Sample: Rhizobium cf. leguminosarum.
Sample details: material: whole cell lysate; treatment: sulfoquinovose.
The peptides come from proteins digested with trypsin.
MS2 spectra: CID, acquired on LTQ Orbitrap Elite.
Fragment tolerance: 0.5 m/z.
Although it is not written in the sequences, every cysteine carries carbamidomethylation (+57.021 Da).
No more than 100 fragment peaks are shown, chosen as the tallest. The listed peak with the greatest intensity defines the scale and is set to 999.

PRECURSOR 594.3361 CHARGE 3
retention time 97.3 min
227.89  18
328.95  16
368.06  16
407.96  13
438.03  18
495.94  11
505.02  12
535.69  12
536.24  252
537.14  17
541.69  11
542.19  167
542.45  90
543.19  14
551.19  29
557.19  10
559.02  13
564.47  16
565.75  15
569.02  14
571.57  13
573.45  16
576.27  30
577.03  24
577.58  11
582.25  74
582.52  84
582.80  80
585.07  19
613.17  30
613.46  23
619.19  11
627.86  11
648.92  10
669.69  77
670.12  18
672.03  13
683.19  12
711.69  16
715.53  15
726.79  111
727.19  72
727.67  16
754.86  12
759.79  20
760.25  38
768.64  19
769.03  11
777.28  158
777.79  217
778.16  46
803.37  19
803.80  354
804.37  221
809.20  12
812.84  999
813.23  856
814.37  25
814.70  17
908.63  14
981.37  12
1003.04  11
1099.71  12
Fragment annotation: 551.19 is y5, 613.17 is y11²⁺, 726.79 is y13²⁺ +NL, 777.79 is y14²⁺ +T, 812.84 is y15²⁺ +A, 542.45 is y15³⁺, 804.37 is b8
Top hit: GVATNLTFLEAIIGHPK
Match confidence: secure
Modifications: none | Elemental formula: C82H133N21O23 | Matched intensity: 37% | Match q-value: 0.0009 | Observed mass: 1779.986 Da | Order not shown by the fragments: G1-V2, N5-L6, T7-F8, L9-I12, I13-K17